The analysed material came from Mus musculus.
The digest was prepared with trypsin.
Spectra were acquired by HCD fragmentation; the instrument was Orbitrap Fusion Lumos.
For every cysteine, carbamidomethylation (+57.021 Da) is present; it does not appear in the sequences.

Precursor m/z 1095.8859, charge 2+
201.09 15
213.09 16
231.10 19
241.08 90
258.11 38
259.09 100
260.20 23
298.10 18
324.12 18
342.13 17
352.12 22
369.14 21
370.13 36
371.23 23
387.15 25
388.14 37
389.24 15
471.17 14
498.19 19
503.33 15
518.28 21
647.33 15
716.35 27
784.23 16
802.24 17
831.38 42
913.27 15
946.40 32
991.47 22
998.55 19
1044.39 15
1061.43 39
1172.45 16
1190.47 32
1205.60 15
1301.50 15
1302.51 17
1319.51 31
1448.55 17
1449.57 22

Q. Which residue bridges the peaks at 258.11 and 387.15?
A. Gap of 129.04 observed, consistent with residue mass 129.04 for glutamate (E).

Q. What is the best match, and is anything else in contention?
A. GAEEEEEEEDDDS[Phospho]EEEIK
Match confidence: 99%

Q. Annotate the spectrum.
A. 201.09 = internal AE; 231.10 = internal EE-CO; 241.08 = internal EE-H2O; 258.11 = b3; 259.09 = internal EE; 260.20 = y2; 369.14 = b4-H2O; 370.13 = internal EEE-H2O; 371.23 = y3-H2O; 387.15 = b4; 388.14 = internal EEE; 389.24 = y3; 498.19 = b5-H2O; 518.28 = y4; 647.33 = y5; 716.35 = y6-H3PO4; 831.38 = y7-H3PO4; 946.40 = y8-H3PO4; 1044.39 = y8; 1061.43 = y9-H3PO4; 1190.47 = y10-H3PO4; 1319.51 = y11-H3PO4; 1448.55 = y12-H3PO4

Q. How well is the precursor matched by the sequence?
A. m/z calculated: 1095.8839. Resulting error: +1.8 ppm.